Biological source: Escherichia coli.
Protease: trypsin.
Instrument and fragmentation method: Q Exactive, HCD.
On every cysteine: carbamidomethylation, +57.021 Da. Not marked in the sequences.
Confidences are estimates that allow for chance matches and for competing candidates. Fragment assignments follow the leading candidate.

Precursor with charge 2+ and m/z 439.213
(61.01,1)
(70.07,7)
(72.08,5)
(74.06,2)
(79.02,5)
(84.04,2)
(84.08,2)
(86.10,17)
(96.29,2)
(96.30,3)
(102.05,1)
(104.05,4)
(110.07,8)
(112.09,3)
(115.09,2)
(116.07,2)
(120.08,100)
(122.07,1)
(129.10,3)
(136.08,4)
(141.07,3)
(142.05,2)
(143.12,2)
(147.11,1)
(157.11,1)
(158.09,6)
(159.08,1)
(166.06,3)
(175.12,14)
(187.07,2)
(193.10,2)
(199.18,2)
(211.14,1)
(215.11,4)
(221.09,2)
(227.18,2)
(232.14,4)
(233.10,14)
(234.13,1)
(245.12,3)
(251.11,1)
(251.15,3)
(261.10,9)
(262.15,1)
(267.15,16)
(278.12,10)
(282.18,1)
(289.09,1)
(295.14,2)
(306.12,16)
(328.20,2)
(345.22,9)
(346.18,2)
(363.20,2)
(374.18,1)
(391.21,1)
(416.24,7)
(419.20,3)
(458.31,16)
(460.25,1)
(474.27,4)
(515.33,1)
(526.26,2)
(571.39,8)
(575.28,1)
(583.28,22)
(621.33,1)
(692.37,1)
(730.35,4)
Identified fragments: 175.12 [y1] | 262.15 [y2] | 363.20 [y3] | 526.26 [y4] | 583.28 [y5] | 730.35 [y6] | 295.14 [b2] | 157.11 [y1-H2O] | 158.09 [y1-NH3] | 245.12 [y2-NH3] | 346.18 [y3-NH3] | 267.15 [a2] | 193.10 [internal GY-CO] | 221.09 [internal GY] | 74.06 [immonium T] | 112.09 [immonium R-NH3] | 120.08 [immonium F] | 136.08 [immonium Y]
Possible peptides:
1. FFGYTSR (99%)
Modified residues: none; Elemental formula: C42H56N10O11; Monoisotopic mass: 876.4130 Da; Explained intensity: 48%; Cleavages seen: 6 of 6; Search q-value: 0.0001; Stretches of unproven order: none